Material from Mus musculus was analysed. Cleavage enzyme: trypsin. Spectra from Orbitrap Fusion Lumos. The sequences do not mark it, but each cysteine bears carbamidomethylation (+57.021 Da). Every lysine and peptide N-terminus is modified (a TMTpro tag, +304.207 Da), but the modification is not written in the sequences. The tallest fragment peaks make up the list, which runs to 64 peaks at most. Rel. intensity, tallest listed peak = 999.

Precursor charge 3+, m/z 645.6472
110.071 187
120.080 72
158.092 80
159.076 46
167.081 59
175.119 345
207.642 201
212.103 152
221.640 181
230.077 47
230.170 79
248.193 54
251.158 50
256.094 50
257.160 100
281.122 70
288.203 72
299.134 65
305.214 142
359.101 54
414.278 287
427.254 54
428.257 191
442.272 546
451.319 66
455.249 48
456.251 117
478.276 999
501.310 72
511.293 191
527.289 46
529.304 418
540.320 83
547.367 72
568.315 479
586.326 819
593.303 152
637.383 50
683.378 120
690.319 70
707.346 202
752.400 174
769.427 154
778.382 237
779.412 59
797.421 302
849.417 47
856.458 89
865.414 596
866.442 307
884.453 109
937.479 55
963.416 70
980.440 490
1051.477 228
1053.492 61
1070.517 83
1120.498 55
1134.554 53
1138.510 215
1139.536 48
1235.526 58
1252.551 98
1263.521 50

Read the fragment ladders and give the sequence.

Neutral mass 1933.920 Da (precursor m/z 645.6472, 3+).

y-ion ladder, read starting at the C-terminus, from H2O plus a proton (19.018):
y1 175.119: +156.101 = R
y(n) 478.276: +303.157 = a gap (could be F + R, in either order)
y(n) 593.303: +115.027 = D
y(n) 707.346: +114.043 = N
y(n) 778.382: +71.036 = A
y(n) 865.414: +87.032 = S
y(n) 980.440: +115.026 = D
y(n) 1051.477: +71.037 = A
y(n) 1138.510: +87.033 = S
y(n) 1252.551: +114.041 = N
Taking the last y ion from MH+ leaves 682.38 = an open gap

b ladder (N-terminus first), start = proton (1.007):
b1 442.272: +441.265 = H with the terminal +304.21
b2 529.304: +87.032 = S
b3 586.326: +57.022 = G
b4 683.378: +97.052 = P
b5 797.421: +114.043 = N
b6 884.453: +87.032 = S
b(n) 1070.517: +186.064 = a gap (could be W, or A + D, or E + G, in either order)

Combined: HSGPNSADSAND(303.157 Da)R. These steps give only the mass of each gap.

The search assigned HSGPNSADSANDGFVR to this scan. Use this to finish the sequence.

303.157: GFV, 303.158 by calculation
The peptide's calculated mass is 1933.920 Da.

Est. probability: 99%
Assignments: 110.07 imm. H, 120.08 imm. F, 158.09 y1-NH3, 159.08 int SA, 175.12 y1, 212.10 int PN, 221.64 b1 2+, 230.08 int ND, 257.16 y2-NH3, 281.12 int PNS-H2O, 299.13 int PNS, 305.21 intact tag, 414.28 a1, 442.27 b1, 478.28 y4, 501.31 a2, 511.29 b2-H2O, 529.30 b2, 568.32 b3-H2O, 586.33 b3, 593.30 y5, 683.38 b4, 690.32 y6-NH3, 707.35 y6, 769.43 a5, 778.38 y7, 779.41 b5-H2O, 797.42 b5, 856.46 a6, 865.41 y8, 866.44 b6-H2O, 884.45 b6, 937.48 b7-H2O, 963.42 y9-NH3, 980.44 y9, 1051.48 y10, 1053.49 b8-NH3, 1070.52 b8, 1120.50 y11-H2O, 1138.51 y11, 1139.54 b9-H2O, 1235.53 y12-NH3, 1252.55 y12